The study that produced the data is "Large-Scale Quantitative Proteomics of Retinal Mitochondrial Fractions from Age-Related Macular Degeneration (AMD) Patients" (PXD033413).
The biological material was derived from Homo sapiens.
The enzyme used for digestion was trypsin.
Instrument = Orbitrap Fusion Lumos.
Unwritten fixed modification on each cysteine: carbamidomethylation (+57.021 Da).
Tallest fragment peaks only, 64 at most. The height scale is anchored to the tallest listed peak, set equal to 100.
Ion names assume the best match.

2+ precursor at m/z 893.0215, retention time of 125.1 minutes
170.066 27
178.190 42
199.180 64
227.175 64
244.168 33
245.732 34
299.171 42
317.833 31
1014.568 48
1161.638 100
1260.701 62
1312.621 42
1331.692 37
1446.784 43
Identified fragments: a2 (199.180) | b2 (227.175) | y2 (244.168) | internal LNA (299.171) | y9 (1014.568) | y10 (1161.638) | y11 (1260.701)
Suggested sequence: IILNAVFGFINNPKPK
Conf.: strong, 90%
Modified residues: none | Elemental formula: C86H137N21O20 | Calculated monoisotopic mass: 1784.0349 Da | Cleavages seen: 5 of 15 | From protein: Torsin-1A (TOR1A, O14656) | Neutral mass: 1784.028 Da | Order not fixed by the main ion series: L3-A5, G8-K14, P15-K16